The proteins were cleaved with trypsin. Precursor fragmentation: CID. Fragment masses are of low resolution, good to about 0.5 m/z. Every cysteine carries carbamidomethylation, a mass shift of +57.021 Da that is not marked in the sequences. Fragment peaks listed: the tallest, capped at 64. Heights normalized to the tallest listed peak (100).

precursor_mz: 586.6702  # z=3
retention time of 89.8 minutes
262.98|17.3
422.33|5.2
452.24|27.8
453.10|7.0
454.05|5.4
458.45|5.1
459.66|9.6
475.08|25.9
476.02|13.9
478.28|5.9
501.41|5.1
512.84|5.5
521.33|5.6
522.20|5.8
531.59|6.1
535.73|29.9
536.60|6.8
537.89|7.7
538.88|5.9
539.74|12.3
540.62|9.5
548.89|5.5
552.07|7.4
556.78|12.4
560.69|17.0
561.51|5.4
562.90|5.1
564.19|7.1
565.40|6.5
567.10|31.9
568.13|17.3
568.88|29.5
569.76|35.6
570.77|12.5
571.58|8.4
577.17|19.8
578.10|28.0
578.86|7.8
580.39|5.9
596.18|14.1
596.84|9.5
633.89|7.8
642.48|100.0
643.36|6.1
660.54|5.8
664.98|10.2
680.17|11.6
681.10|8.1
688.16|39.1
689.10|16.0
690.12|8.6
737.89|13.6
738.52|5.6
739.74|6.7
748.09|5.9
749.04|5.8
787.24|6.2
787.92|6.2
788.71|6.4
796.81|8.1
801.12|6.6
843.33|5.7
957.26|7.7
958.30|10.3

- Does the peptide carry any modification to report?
  No, none to report.

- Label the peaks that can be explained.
  262.98 = y2, 475.08 = y4, 688.16 = y6, 539.74 = y9++, 596.18 = y10++, 737.89 = y13++, 787.24 = y14++, 567.10 = b6, 843.33 = b8, 535.73 = b10++, 564.19 = b11++, 642.48 = b12++, 796.81 = b15++, 689.10 = y6 13C

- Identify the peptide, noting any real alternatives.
  - IAVIGLLYNLGRPDPF	confident, 99%